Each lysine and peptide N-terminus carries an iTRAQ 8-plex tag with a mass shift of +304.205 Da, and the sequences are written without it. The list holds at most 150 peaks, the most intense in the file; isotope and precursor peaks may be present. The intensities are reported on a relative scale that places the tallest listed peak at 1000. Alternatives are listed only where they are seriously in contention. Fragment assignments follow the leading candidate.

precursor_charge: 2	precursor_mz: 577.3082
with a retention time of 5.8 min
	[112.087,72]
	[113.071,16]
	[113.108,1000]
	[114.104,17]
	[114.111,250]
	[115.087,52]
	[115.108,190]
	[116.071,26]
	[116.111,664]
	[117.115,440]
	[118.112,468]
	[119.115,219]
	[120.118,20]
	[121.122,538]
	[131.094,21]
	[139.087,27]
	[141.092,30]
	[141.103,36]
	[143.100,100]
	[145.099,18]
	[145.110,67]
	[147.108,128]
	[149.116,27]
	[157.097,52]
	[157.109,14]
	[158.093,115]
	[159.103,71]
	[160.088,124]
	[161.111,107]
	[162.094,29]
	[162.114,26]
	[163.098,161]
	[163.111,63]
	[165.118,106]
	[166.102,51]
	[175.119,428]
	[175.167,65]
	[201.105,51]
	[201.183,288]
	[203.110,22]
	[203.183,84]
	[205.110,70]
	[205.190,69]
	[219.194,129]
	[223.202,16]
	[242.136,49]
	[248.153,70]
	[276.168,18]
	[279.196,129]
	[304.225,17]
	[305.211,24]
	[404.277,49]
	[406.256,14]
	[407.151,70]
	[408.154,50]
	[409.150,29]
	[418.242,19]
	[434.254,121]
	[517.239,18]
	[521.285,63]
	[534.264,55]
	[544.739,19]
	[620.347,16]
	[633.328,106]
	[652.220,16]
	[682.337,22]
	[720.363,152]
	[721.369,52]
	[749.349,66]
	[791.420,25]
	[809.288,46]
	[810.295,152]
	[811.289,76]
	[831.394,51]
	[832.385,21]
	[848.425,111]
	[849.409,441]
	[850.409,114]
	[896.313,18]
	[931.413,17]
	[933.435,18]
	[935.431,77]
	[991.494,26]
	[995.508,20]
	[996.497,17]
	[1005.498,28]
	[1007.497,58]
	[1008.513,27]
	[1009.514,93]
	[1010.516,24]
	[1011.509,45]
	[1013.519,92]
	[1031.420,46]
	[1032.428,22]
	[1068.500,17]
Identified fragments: {"112.087": "imm R-NH3", "113.108": "reporter", "114.104": "reporter", "114.111": "reporter", "115.108": "reporter", "116.111": "reporter", "117.115": "reporter", "118.112": "reporter", "119.115": "reporter", "120.118": "reporter", "121.122": "reporter", "157.109": "y1-H2O", "158.093": "y1-NH3", "175.119": "y1", "276.168": "y2", "305.211": "cleaved tag", "406.256": "a1", "434.254": "b1", "517.239": "y5-NH3", "521.285": "b2", "534.264": "y5", "620.347": "b3", "633.328": "y6", "720.363": "y7", "721.369": "y7 isotope", "791.420": "b5"}
ID: ESVGNSTR
Reliability: firm, 99%
Other contenders: none found
Modified residues: only the fixed ones; Precursor mass error: -2.0 ppm; From protein: Serine/threonine-protein phosphatase 2A activator (A0A3Q1ETY7); Observed mass: 1152.602 Da; Residues whose order the peaks leave open: G4-N5

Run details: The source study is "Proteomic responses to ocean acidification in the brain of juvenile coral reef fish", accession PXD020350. The biological material was derived from Acanthochromis polyacanthus. Conditions of this sample: material: whole brain; time: juvenile, 5 weeks old; extract: protein, tryptic peptides, SCX fractionated; mixed channels: control and elevated CO2 (short-term, long-term, inter-generational) for sensitive and tolerant parental phenotypes. Digested with trypsin. Instrument | Q Exactive HF.